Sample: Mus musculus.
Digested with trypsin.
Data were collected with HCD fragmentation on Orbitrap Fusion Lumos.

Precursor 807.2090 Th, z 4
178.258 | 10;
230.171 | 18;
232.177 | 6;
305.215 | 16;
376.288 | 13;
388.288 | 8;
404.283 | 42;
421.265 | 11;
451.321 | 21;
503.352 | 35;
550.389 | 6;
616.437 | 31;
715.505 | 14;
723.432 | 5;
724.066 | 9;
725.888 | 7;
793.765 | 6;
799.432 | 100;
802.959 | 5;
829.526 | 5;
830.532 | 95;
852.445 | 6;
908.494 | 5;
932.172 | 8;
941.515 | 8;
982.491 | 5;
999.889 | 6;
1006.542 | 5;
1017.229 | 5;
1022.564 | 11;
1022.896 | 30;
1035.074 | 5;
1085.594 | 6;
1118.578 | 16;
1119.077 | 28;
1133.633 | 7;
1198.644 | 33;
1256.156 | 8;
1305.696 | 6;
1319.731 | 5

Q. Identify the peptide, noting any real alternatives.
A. (tmtpro)-VVIVDPETGK(tmtpro)EMSVYEAYRK(tmtpro)
How sure: confident, 99%

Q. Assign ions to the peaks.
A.
tag ion	305.215
a1	376.288
b1	404.283
y4^2	421.265
y1	451.321
b2	503.352
b3	616.437
b4	715.505
y13^3	724.066
y9^2	725.888
y15^3	799.432
b5	830.532
y18^3	908.494
y19^3	941.515
y12^2	1035.074
y13^2	1085.594
y6	1133.633
y15^2	1198.644
y16^2	1256.156
y17^2	1305.696
y8	1319.731

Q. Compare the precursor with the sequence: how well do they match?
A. Referenced to the computed m/z of 807.2057, the error is +4.1 ppm.

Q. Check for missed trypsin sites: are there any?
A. 2 (after K10 and R19).